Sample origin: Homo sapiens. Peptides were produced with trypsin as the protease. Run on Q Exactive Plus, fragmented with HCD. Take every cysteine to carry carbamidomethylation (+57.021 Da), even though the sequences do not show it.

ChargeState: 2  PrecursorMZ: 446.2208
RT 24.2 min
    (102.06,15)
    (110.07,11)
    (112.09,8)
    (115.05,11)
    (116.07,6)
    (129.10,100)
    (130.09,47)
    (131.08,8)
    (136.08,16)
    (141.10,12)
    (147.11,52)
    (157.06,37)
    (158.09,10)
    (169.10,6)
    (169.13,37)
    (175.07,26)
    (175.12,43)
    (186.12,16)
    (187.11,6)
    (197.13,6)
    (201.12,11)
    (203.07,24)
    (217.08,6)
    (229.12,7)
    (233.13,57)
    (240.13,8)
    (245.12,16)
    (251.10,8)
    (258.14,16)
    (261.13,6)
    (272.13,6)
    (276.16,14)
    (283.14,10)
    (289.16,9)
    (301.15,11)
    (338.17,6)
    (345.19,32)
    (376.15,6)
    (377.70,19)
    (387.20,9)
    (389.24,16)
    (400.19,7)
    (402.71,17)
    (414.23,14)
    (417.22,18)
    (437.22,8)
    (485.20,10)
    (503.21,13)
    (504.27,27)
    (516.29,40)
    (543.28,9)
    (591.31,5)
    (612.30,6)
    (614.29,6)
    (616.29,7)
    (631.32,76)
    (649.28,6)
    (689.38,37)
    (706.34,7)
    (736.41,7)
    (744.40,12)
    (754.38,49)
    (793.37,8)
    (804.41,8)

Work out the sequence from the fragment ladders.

Precursor (2+) at m/z 446.2208: neutral mass 890.427 Da.

Beginning at water plus a proton (19.018), read the y ions from the C-terminus:
y1 175.12: +156.10 = R
y2 289.16: +114.04 = N
y3 417.22: +128.06 = Q
y4 516.29: +99.07 = V
y5 631.32: +115.03 = D
y6 744.40: +113.08 = L/I
Taking the last y ion from MH+ leaves 147.03 = M(+15.99)

b series, N-terminal residue first, counted from a proton (1.007):
b2 261.13: +260.12 = a gap that fits L/I + M(+15.99), or P + Y (order open)
b3 376.15: +115.02 = D

The spectrum is assigned to M(ox)IDVQNR, calculated mass 890.428 Da. Note that the steps do not separate L from I.

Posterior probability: 99%
Peak annotations: 112.09: immonium R-NH3; 158.09: y1-NH3+; 175.12: y1+; 197.13: b2-CH4SO+; 233.13: a2+; 261.13: b2+; 272.13: y2-NH3+; 289.16: y2+; 376.15: b3+; 400.19: y3-NH3+; 417.22: y3+; 437.22: prec-H2O++; 516.29: y4+; 614.29: y5-NH3+; 631.32: y5+; 744.40: y6+